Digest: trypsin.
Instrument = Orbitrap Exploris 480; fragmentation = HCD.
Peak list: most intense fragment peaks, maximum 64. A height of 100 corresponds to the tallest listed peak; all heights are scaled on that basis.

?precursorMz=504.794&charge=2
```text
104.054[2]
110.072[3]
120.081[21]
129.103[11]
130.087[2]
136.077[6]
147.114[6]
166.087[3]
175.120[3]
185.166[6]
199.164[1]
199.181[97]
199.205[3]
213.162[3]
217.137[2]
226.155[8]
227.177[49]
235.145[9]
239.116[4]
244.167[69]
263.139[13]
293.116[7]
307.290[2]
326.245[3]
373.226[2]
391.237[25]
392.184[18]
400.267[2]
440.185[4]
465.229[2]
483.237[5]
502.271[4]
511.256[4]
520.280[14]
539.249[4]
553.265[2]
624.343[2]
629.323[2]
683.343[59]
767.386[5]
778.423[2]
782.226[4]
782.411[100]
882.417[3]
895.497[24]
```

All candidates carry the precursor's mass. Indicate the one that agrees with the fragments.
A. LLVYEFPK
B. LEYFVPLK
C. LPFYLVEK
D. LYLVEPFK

The answer is A. Matched fragment ions of the b and y series: 9 for A, 3 for B, 2 for C and 4 for D.

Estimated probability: 99%
Peaks accounted for:
782.41: y6
199.18: a2
244.17: y2
683.34: y5
227.18: b2
391.24: y3
895.50: y7
120.08: imm(F)
392.18: internal VYE
520.28: y4
263.14: internal VY
129.10: y1-H2O
235.15: internal VY-CO
226.16: y2-H2O
293.12: internal YE
185.17: internal LV-CO
147.11: y1
136.08: imm(Y)
440.19: internal YEF
502.27: y4-H2O
539.25: internal VYEF
213.16: internal LV
326.25: b3
130.09: y1-NH3
373.23: y3-H2O